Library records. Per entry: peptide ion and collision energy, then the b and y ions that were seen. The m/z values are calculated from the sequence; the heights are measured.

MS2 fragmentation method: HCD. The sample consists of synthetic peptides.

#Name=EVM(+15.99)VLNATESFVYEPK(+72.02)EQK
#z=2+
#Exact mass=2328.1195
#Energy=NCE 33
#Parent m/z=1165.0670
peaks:
1) moz: 147.113 | y: 32 | id: y1
2) moz: 229.118 | y: 65 | id: b2
3) moz: 275.171 | y: 42 | id: y2
4) moz: 376.154 | y: 411 | id: b3
5) moz: 404.214 | y: 78 | id: y3
6) moz: 475.222 | y: 141 | id: b4
7) moz: 588.306 | y: 40 | id: b5
8) moz: 604.330 | y: 35 | id: y4
9) moz: 701.383 | y: 999 | id: y5
10) moz: 773.386 | y: 45 | id: b7
11) moz: 830.425 | y: 130 | id: y6
12) moz: 993.489 | y: 216 | id: y7
13) moz: 1092.557 | y: 62 | id: y8
14) moz: 1239.626 | y: 58 | id: y9
15) moz: 1326.658 | y: 83 | id: y10
16) moz: 1556.748 | y: 73 | id: y12
17) moz: 1627.785 | y: 47 | id: y13
18) moz: 1741.828 | y: 49 | id: y14

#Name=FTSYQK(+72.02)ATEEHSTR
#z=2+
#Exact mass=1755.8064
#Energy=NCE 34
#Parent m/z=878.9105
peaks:
1) moz: 175.119 | y: 192 | id: y1
2) moz: 249.123 | y: 144 | id: b2
3) moz: 276.167 | y: 94 | id: y2
4) moz: 336.155 | y: 74 | id: b3
5) moz: 363.199 | y: 201 | id: y3
6) moz: 499.219 | y: 27 | id: b4
7) moz: 500.258 | y: 305 | id: y4
8) moz: 565.775 | y: 27 | id: y9++
9) moz: 627.277 | y: 32 | id: b5
10) moz: 629.300 | y: 223 | id: y5
11) moz: 711.336 | y: 29 | id: y11++
12) moz: 754.852 | y: 40 | id: y12++
13) moz: 758.343 | y: 191 | id: y6
14) moz: 805.376 | y: 29 | id: y13++
15) moz: 827.393 | y: 30 | id: b6
16) moz: 859.390 | y: 567 | id: y7
17) moz: 930.428 | y: 999 | id: y8
18) moz: 1130.544 | y: 806 | id: y9
19) moz: 1258.602 | y: 380 | id: y10
20) moz: 1421.666 | y: 108 | id: y11
21) moz: 1508.698 | y: 153 | id: y12

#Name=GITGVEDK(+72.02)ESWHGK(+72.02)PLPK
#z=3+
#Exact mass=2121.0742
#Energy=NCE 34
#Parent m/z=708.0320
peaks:
1) moz: 147.113 | y: 92 | id: y1
2) moz: 171.113 | y: 321 | id: b2
3) moz: 244.166 | y: 999 | id: y2
4) moz: 272.160 | y: 91 | id: b3
5) moz: 329.182 | y: 62 | id: b4
6) moz: 357.250 | y: 31 | id: y3
7) moz: 424.753 | y: 67 | id: y7++
8) moz: 428.250 | y: 27 | id: b5
9) moz: 454.302 | y: 313 | id: y4
10) moz: 561.309 | y: 47 | id: y9++
11) moz: 625.830 | y: 53 | id: y10++
12) moz: 654.419 | y: 55 | id: y5
13) moz: 711.440 | y: 328 | id: y6
14) moz: 725.888 | y: 158 | id: y11++
15) moz: 783.402 | y: 177 | id: y12++
16) moz: 847.923 | y: 276 | id: y13++
17) moz: 848.499 | y: 226 | id: y7
18) moz: 897.457 | y: 52 | id: y14++
19) moz: 925.968 | y: 149 | id: y15++
20) moz: 976.492 | y: 105 | id: y16++
21) moz: 1034.578 | y: 105 | id: y8
22) moz: 1121.610 | y: 215 | id: y9
23) moz: 1250.653 | y: 148 | id: y10
24) moz: 1450.769 | y: 40 | id: y11
25) moz: 1565.796 | y: 41 | id: y12
26) moz: 1694.838 | y: 19 | id: y13

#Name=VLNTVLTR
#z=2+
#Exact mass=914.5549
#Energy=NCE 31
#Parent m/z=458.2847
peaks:
1) moz: 175.119 | y: 316 | id: y1
2) moz: 213.160 | y: 314 | id: b2
3) moz: 276.167 | y: 44 | id: y2
4) moz: 295.187 | y: 20 | id: y5++
5) moz: 327.203 | y: 30 | id: b3
6) moz: 389.251 | y: 189 | id: y3
7) moz: 408.751 | y: 15 | id: y7++
8) moz: 428.250 | y: 53 | id: b4
9) moz: 488.319 | y: 140 | id: y4
10) moz: 527.319 | y: 3 | id: b5
11) moz: 589.367 | y: 211 | id: y5
12) moz: 703.410 | y: 999 | id: y6
13) moz: 741.451 | y: 2 | id: b7
14) moz: 816.494 | y: 188 | id: y7

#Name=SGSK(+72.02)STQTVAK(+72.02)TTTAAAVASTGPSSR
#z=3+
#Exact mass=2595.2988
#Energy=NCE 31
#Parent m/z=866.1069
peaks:
1) moz: 145.061 | y: 24 | id: b2
2) moz: 175.119 | y: 163 | id: y1
3) moz: 232.093 | y: 24 | id: b3
4) moz: 260.124 | y: 4 | id: b5++
5) moz: 262.151 | y: 82 | id: y2
6) moz: 349.183 | y: 25 | id: y3
7) moz: 432.209 | y: 189 | id: b4
8) moz: 446.236 | y: 407 | id: y4
9) moz: 466.743 | y: 5 | id: y10++
10) moz: 474.735 | y: 5 | id: b9++
11) moz: 502.262 | y: 11 | id: y11++
12) moz: 503.257 | y: 711 | id: y5
13) moz: 519.241 | y: 90 | id: b5
14) moz: 588.304 | y: 22 | id: y13++
15) moz: 604.305 | y: 327 | id: y6
16) moz: 610.312 | y: 159 | id: b11++
17) moz: 620.289 | y: 45 | id: b6
18) moz: 660.836 | y: 103 | id: b12++
19) moz: 689.352 | y: 10 | id: y15++
20) moz: 691.337 | y: 797 | id: y7
21) moz: 711.360 | y: 25 | id: b13++
22) moz: 748.347 | y: 101 | id: b7
23) moz: 762.374 | y: 999 | id: y8
24) moz: 789.410 | y: 100 | id: y16++
25) moz: 797.402 | y: 33 | id: b15++
26) moz: 824.929 | y: 44 | id: y17++
27) moz: 832.921 | y: 86 | id: b16++
28) moz: 849.395 | y: 190 | id: b8
29) moz: 861.442 | y: 553 | id: y9
30) moz: 868.439 | y: 57 | id: b17++
31) moz: 917.973 | y: 5 | id: b18++
32) moz: 932.480 | y: 512 | id: y10
33) moz: 948.463 | y: 221 | id: b9
34) moz: 997.008 | y: 2 | id: b20++
35) moz: 1003.517 | y: 403 | id: y11
36) moz: 1019.500 | y: 150 | id: b10
37) moz: 1047.532 | y: 2 | id: b21++
38) moz: 1074.554 | y: 223 | id: y12
39) moz: 1168.085 | y: 6 | id: b24++
40) moz: 1175.601 | y: 144 | id: y13
41) moz: 1219.616 | y: 100 | id: b11
42) moz: 1226.630 | y: 3 | id: y24++
43) moz: 1276.649 | y: 92 | id: y14
44) moz: 1320.664 | y: 34 | id: b12
45) moz: 1377.697 | y: 71 | id: y15
46) moz: 1735.871 | y: 4 | id: b17

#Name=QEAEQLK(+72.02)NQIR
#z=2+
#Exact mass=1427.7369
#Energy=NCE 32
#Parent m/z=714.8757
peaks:
1) moz: 175.119 | y: 483 | id: y1
2) moz: 258.108 | y: 526 | id: b2
3) moz: 288.203 | y: 206 | id: y2
4) moz: 329.146 | y: 389 | id: b3
5) moz: 365.714 | y: 16 | id: y5++
6) moz: 416.262 | y: 214 | id: y3
7) moz: 422.256 | y: 11 | id: y6++
8) moz: 450.227 | y: 3 | id: b7++
9) moz: 458.188 | y: 135 | id: b4
10) moz: 486.285 | y: 20 | id: y7++
11) moz: 530.305 | y: 734 | id: y4
12) moz: 550.807 | y: 5 | id: y8++
13) moz: 571.278 | y: 20 | id: b9++
14) moz: 586.247 | y: 47 | id: b5
15) moz: 586.325 | y: 20 | id: y9++
16) moz: 650.846 | y: 1 | id: y10++
17) moz: 699.331 | y: 31 | id: b6
18) moz: 730.421 | y: 999 | id: y5
19) moz: 843.505 | y: 774 | id: y6
20) moz: 899.447 | y: 19 | id: b7
21) moz: 971.563 | y: 581 | id: y7
22) moz: 1013.490 | y: 1 | id: b8
23) moz: 1100.606 | y: 269 | id: y8
24) moz: 1141.548 | y: 1 | id: b9
25) moz: 1171.643 | y: 600 | id: y9
26) moz: 1254.632 | y: 9 | id: b10
27) moz: 1300.686 | y: 64 | id: y10

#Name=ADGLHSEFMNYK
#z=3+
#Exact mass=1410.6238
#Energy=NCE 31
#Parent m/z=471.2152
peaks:
1) moz: 147.113 | y: 999 | id: y1
2) moz: 187.071 | y: 353 | id: b2
3) moz: 244.093 | y: 109 | id: b3
4) moz: 291.138 | y: 177 | id: b6++
5) moz: 310.176 | y: 153 | id: y2
6) moz: 357.177 | y: 36 | id: b4
7) moz: 416.189 | y: 20 | id: y6++
8) moz: 424.219 | y: 134 | id: y3
9) moz: 429.193 | y: 187 | id: b8++
10) moz: 528.234 | y: 266 | id: y8++
11) moz: 555.260 | y: 154 | id: y4
12) moz: 613.287 | y: 319 | id: y10++
13) moz: 670.801 | y: 119 | id: y11++
14) moz: 702.328 | y: 103 | id: y5
15) moz: 710.310 | y: 69 | id: b7
16) moz: 831.371 | y: 65 | id: y6
17) moz: 918.403 | y: 260 | id: y7
18) moz: 1055.462 | y: 44 | id: y8

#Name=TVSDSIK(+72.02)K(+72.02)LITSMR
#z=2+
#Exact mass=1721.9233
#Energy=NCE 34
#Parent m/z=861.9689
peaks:
1) moz: 175.119 | y: 220 | id: y1
2) moz: 201.123 | y: 375 | id: b2
3) moz: 288.155 | y: 75 | id: b3
4) moz: 306.159 | y: 85 | id: y2
5) moz: 393.191 | y: 315 | id: y3
6) moz: 403.182 | y: 81 | id: b4
7) moz: 490.214 | y: 77 | id: b5
8) moz: 494.239 | y: 700 | id: y4
9) moz: 560.823 | y: 79 | id: y8++
10) moz: 603.298 | y: 78 | id: b6
11) moz: 607.323 | y: 498 | id: y5
12) moz: 617.365 | y: 8 | id: y9++
13) moz: 720.407 | y: 610 | id: y6
14) moz: 803.415 | y: 70 | id: b7
15) moz: 811.445 | y: 9 | id: y13++
16) moz: 920.523 | y: 805 | id: y7
17) moz: 1003.531 | y: 23 | id: b8
18) moz: 1116.615 | y: 14 | id: b9
19) moz: 1120.639 | y: 999 | id: y8
20) moz: 1233.724 | y: 233 | id: y9
21) moz: 1320.755 | y: 300 | id: y10
22) moz: 1417.778 | y: 7 | id: b12
23) moz: 1435.782 | y: 165 | id: y11
24) moz: 1522.815 | y: 560 | id: y12

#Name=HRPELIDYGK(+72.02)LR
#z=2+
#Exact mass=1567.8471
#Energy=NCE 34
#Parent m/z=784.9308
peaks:
1) moz: 175.119 | y: 284 | id: y1
2) moz: 294.167 | y: 439 | id: b2
3) moz: 431.233 | y: 25 | id: b7++
4) moz: 520.263 | y: 68 | id: b4
5) moz: 633.347 | y: 31 | id: b5
6) moz: 641.333 | y: 51 | id: b10++
7) moz: 708.404 | y: 714 | id: y5
8) moz: 716.401 | y: 51 | id: y11++
9) moz: 746.431 | y: 27 | id: b6
10) moz: 823.431 | y: 36 | id: y6
11) moz: 861.458 | y: 519 | id: b7
12) moz: 936.515 | y: 26 | id: y7
13) moz: 1024.521 | y: 27 | id: b8
14) moz: 1049.599 | y: 69 | id: y8
15) moz: 1081.542 | y: 46 | id: b9
16) moz: 1275.694 | y: 999 | id: y10
17) moz: 1281.659 | y: 63 | id: b10
18) moz: 1394.743 | y: 37 | id: b11